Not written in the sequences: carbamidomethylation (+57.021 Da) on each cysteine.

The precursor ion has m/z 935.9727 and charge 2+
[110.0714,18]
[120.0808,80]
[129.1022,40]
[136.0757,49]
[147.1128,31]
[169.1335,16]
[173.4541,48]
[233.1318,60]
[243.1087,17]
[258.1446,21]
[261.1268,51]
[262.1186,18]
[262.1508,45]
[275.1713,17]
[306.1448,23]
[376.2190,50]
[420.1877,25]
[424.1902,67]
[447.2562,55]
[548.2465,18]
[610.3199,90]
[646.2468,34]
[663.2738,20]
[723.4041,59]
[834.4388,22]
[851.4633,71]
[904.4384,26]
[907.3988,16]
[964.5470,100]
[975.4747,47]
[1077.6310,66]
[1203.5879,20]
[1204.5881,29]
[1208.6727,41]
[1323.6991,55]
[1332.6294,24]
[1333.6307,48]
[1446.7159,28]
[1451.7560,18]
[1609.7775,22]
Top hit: TGFNQDMLLQIYATQK
Confidence: 99%
PTMs: none
Chemical formula: C83H131N21O26S
Theoretical neutral mass: 1869.9295 Da
Precursor mass error: +0.7 ppm
Explained intensity: 65%
Bonds covered: 13 of 15
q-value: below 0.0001
Organism: Sulfurospirillum multivorans
Residues the ladder does not order: T1-F3
Peak labels: 964.5470 y_8+, 610.3199 y_5+, 120.0808 Imm-F, 851.4633 y_7+, 1077.6310 y_9+, 723.4041 y_6+, 1323.6991 y_11+, 447.2562 y_4+, 376.2190 y_3+, 136.0757 Imm-Y, 1208.6727 y_10+, 129.1022 y_1-H2O+, 646.2468 b_6-NH3+, 147.1128 y_1+, 420.1877 b_4+, 306.1448 b_3+, 834.4388 y_7-NH3+, 258.1446 y_2-NH3+, 663.2738 b_6+, 1451.7560 y_12+, 548.2465 b_5+, 262.1186 internal FN, 275.1713 y_2+, 243.1087 internal NQ, 907.3988 b_8+
Apparently also in the isolation window: M(ox)IYIEDIAADEVLDSR (2+, m/z 934.95): 261.1268 b_2+, 262.1508 y_2+, 424.1902 b_3+, 904.4384 y_8+, 975.4747 y_9+, 1203.5879 y_11+, 1332.6294 y_12+

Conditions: Organisms in this study: Sulfurospirillum multivorans and Sulfurospirillum cavolei NBRC 109482. Peptides were generated by digestion with trypsin. Data were collected with HCD fragmentation on Orbitrap Fusion.